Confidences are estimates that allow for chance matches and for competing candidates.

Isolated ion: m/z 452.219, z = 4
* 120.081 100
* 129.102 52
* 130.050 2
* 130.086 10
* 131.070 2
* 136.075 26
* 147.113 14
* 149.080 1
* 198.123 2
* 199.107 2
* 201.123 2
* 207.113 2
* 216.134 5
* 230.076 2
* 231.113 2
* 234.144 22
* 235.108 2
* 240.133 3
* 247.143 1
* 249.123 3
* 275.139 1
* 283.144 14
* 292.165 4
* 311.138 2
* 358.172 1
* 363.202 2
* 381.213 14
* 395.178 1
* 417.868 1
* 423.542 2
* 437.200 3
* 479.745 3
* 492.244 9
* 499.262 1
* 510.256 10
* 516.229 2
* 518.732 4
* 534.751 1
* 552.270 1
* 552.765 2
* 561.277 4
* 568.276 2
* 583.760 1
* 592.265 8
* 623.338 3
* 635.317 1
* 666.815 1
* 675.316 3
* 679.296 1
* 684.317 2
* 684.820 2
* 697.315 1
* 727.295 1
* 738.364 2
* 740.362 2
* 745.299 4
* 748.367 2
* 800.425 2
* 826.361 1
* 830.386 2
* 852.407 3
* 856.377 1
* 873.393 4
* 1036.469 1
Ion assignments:
y1 +K: 147.113
y2 +S: 234.144
y3 +F: 381.213
y4 +E: 510.256
y5 +L: 623.338
y6 +D: 738.364
y7 +N: 852.407
y11^2: 684.317
y12^2 +K: 748.367
b2 +FY: 311.138
b4 +KE: 568.276
b5 +E: 697.315
b6 +E: 826.361
b8^2 +KN: 534.751
b9^2 +D: 592.265
b9^3: 395.178
b13^2: 830.386
y1-18: 129.102
y1-17: 130.086
y2-18: 216.134
y3-18: 363.202
y4-18: 492.244
y11-18^2: 675.316
a2: 283.144
int. FS-28: 207.113
int. ND: 230.076
int. FS: 235.108
int. YK: 292.165
int. KND: 358.172
int. KEEE: 516.229
immonium F: 120.081
immonium Y: 136.075
y11^2 M+1: 684.820
ID: FYKEEEKNDLEFSK
Probability: 0.99
Molecular formula: C82H120N18O28
Calculated monoisotopic mass: 1804.8519 Da
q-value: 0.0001
Stretches of unproven order: F1-Y2

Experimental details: Species: Marchantia polymorpha. Protease used: trypsin. Fragment spectra were generated by HCD and measured on Orbitrap Exploris 480.